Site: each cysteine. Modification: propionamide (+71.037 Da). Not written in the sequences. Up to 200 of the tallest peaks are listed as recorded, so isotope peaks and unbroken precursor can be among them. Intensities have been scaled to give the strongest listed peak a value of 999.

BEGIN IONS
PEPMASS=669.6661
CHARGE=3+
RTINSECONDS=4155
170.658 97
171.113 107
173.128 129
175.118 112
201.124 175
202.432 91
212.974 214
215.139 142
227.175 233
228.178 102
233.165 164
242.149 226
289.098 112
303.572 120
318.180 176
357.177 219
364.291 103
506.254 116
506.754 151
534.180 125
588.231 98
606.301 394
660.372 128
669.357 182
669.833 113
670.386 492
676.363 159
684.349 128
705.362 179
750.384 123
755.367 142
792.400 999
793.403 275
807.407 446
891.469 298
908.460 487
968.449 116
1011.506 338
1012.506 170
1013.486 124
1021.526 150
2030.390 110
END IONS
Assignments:
y1+ +R 175.118
y5+ 606.301
y6+ +V 705.362
y7+ +S 792.400
y8+ +V 891.469
b2+ +LQ 242.149
b3+ +D 357.177
b8-NH3+ 968.449
internal-NCNM 534.180
y7+ isotope 793.403
Suggested sequence: LQDIINCNMVSVAQMTR (prob. 0.90)
Modified residues: only the fixed ones
Elemental formula: C82H143N25O27S3
Precursor error: +0.9 ppm
Share of listed intensity explained: 34%
Cleavages seen: 7 of 16
Measured neutral mass: 2005.976 Da
Order not shown by the fragments: L1-Q2, I4-M9, A13-T16

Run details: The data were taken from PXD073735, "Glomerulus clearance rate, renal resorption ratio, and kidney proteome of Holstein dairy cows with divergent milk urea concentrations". Sample source (organism): Bos taurus. The sample: strain: German Holstein; material: kidney cortex and medulla; medium: total mixed ration, 15% crude protein. Digest: trypsin. Instrument for these spectra: Q Exactive HF.